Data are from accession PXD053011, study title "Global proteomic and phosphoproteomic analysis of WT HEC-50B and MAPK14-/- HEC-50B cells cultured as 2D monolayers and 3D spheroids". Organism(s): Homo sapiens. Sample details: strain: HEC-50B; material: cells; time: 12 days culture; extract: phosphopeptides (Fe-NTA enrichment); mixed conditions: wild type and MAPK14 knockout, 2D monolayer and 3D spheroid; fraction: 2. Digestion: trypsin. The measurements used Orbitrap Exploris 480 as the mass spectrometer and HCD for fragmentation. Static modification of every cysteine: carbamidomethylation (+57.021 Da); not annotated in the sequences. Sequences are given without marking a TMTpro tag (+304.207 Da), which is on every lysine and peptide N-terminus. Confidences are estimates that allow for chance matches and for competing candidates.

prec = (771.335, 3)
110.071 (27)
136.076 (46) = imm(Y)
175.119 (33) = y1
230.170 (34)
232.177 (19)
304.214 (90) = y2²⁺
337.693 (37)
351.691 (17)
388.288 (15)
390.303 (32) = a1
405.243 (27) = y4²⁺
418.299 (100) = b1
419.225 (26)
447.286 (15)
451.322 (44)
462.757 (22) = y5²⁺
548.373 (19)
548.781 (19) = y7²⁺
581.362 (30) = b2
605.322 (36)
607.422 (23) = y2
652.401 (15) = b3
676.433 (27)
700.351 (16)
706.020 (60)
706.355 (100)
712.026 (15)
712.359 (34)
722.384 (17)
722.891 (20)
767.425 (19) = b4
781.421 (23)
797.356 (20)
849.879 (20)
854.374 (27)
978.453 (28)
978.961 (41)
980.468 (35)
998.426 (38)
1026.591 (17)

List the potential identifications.
LYADS[Phospho]DS[Phospho]GDDSDKR, probability 0.98

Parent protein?
Kinesin-like protein KIF1C (KIF1C, O43896), residues 670 to 683.